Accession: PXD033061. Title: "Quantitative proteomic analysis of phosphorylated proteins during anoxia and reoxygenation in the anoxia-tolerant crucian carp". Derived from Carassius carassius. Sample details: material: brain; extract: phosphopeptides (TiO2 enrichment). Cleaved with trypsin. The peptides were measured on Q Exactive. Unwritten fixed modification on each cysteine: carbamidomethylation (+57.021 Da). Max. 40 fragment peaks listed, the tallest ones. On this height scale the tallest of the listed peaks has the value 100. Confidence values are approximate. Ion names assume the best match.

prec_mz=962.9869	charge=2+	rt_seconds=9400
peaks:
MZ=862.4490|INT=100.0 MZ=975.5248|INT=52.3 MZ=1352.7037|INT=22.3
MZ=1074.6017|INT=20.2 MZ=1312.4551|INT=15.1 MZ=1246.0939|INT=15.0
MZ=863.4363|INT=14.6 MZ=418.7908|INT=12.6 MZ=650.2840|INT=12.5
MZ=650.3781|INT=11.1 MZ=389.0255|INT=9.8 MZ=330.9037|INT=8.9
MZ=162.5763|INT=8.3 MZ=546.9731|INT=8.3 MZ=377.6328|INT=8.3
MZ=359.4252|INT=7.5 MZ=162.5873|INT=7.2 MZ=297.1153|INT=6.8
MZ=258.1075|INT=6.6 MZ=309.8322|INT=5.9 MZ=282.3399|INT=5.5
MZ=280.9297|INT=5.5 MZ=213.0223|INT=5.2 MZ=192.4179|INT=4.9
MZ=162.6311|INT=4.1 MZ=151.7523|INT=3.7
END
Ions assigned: 862.4490 is y8, 975.5248 is y9 +L, 1074.6017 is y10 +V, 1352.7037 is y12 +FM, 258.1075 is QE internal
Best match: LAMQEFMVLPVGAESFR
Confidence in the match: 90%
Calculated mass: 1923.9587 Da; Share of listed intensity explained: 53%; Bonds covered: 4 of 16; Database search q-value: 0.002; Neutral mass: 1923.959 Da; Order not fixed by the main ion series: L1-E5, F6-M7, P10-R17